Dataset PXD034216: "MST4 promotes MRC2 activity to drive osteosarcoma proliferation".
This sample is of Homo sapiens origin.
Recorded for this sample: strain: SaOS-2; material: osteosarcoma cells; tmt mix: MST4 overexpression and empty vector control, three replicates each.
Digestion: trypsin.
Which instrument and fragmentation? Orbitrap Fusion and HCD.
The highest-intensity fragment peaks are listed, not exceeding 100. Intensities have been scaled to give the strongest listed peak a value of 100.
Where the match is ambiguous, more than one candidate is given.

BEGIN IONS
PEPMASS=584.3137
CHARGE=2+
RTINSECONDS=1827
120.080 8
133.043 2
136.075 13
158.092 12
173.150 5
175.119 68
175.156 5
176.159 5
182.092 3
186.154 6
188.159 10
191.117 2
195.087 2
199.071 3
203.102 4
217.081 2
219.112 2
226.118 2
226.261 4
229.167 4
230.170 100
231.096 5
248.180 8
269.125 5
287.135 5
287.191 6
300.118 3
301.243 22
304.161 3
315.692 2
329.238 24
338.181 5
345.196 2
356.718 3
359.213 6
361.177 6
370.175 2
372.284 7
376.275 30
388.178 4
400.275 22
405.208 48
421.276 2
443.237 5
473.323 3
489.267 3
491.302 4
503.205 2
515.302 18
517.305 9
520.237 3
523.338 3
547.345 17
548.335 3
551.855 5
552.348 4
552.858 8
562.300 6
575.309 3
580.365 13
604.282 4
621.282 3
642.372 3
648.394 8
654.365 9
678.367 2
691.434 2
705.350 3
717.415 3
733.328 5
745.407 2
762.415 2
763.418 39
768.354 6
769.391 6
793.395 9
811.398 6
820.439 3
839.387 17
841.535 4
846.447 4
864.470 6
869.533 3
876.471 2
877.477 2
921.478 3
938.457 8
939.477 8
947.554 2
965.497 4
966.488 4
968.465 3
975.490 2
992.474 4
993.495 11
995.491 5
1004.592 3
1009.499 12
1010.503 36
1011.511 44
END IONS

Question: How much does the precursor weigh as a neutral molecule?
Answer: Take the m/z, subtract 1.00728, multiply what remains by 2, and you get 1166.613 Da.

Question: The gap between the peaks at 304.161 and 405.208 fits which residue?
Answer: The separation is 101.047, consistent with threonine (T) at residue mass 101.048.

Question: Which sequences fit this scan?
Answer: (tmt)-VAFTDTER (99%)

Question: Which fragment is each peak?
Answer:
* 120.080 = imm F
* 158.092 = y1-NH3
* 175.119 = y1
* 230.170 = intact tag
* 287.135 = y2-NH3
* 301.243 = a1
* 304.161 = y2
* 329.238 = b1
* 372.284 = a2
* 388.178 = y3-NH3
* 400.275 = b2
* 405.208 = y3
* 503.205 = y4-NH3
* 520.237 = y4
* 547.345 = b3
* 575.309 = p-H2O(2+)
* 621.282 = y5
* 648.394 = b4
* 745.407 = b5-H2O
* 763.418 = b5
* 768.354 = y6
* 839.387 = y7
* 846.447 = b6-H2O
* 864.470 = b6
* 975.490 = b7-H2O

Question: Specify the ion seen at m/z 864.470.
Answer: The signal at m/z 864.470 corresponds to b6, namely the first 6 residues (VAFTDT), charge 1+.

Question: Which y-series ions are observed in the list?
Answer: y1, y2, y3, y4, y5, y6 and y7.

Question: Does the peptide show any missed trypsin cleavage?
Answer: It has none.